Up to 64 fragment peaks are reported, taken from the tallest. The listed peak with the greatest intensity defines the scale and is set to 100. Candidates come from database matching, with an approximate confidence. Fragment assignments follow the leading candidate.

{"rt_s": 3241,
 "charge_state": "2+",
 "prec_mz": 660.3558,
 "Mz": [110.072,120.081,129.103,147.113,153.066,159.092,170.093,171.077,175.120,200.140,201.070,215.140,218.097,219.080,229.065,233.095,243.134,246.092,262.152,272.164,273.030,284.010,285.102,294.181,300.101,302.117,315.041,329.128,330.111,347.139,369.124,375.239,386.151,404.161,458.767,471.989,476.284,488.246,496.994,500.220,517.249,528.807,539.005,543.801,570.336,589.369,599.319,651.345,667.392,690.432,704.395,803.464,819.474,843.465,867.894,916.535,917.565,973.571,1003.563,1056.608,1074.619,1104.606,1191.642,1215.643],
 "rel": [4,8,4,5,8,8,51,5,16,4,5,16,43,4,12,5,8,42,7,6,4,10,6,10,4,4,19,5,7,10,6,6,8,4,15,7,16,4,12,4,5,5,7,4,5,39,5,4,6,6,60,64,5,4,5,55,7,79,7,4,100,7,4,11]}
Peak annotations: 175.120 [y1], 262.152 [y2], 375.239 [y3], 476.284 [y4], 589.369 [y5], 704.395 [y6], 803.464 [y7], 973.571 [y9], 1074.619 [y10], 246.092 [b2], 347.139 [b3], 404.161 [b4], 517.249 [b5], 1056.608 [y10-H2O], 528.807 [y10-H2O++], 229.065 [b2-NH3], 329.128 [b3-H2O], 330.111 [b3-NH3], 386.151 [b4-H2O], 500.220 [b5-NH3], 218.097 [a2], 651.345 [parent-H2O++], 215.140 [internal LT], 233.095 [internal MT]
Proposed peptides:
1. NMTGLVDLTLSR (0.99)
Monoisotopic mass: 1318.6915 Da
Error: +4.2 ppm
Matched intensity: 61%

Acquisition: The sample comes from Homo sapiens. The data were collected using HCD fragmentation.